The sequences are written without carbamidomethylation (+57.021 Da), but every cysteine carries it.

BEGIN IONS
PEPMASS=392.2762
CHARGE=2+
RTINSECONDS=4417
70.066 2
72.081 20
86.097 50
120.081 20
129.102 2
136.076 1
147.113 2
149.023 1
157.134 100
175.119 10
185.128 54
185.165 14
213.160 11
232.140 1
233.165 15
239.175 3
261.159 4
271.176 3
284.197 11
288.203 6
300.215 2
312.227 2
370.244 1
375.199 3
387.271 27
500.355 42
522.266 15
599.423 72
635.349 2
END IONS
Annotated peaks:
imm. V	72.081
imm. L/I	86.097
a2	157.134
y1	175.119
b2	185.128
IV-28 internal	185.165
IV internal	213.160
y2-17	271.176
b3	284.197
y2	288.203
y5(2+)	300.215
VLV internal	312.227
y3-17	370.244
y3	387.271
y4	500.355
y5	599.423
Call: AIVLVLR [very high]
Modifications: none | Precursor mass error: +0.0 ppm | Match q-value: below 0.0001

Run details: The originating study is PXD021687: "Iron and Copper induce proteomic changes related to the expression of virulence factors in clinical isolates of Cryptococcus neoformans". Material from Cryptococcus neoformans VNI was analysed. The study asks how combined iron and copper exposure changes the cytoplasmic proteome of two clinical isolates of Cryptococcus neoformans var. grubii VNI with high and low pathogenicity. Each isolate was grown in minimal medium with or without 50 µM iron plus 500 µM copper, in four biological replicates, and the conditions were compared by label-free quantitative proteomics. The sample: strain: clinical isolate 2807 (VNI); material: cytoplasmic protein extract of yeast cells; medium: minimal medium. The protein sample was treated with trypsin for digestion. Analysis was carried out on Q Exactive HF.